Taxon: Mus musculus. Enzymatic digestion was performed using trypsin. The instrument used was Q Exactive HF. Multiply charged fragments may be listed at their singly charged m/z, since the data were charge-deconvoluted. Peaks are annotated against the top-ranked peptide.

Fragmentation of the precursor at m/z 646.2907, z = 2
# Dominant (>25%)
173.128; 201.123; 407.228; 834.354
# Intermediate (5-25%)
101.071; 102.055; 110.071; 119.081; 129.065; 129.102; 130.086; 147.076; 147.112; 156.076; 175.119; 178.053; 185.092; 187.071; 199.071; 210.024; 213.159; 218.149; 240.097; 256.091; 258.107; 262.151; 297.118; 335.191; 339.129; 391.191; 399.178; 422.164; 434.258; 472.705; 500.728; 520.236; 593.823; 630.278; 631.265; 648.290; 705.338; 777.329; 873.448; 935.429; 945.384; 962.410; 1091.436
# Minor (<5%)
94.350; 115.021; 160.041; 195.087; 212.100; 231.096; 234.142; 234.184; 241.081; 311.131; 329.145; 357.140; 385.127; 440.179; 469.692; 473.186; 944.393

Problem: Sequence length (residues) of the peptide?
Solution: It contains 11 residues.

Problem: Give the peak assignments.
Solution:
y1 +R	175.119
y2 +S	262.151
y3 +E	391.191
y4 +E	520.236
y5 +Q	648.290
y6 +E	777.329
y7 +G	834.354
y8 +Q	962.410
y9 +E	1091.436
b2 +SL	201.123
y5-H2O	630.278
y5-NH3	631.265
y8-H2O	944.393
y8-NH3	945.384
y8-H2O++	472.705
a2	173.128
internal GE	187.071
internal EQ-H2O	240.097
internal EQ	258.107
imm Q	101.071
imm E	102.055

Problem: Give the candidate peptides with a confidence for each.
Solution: SLEQGEQEESR (high)

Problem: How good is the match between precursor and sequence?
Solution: That is an error of -1.5 ppm, since the calculated m/z is 646.2917.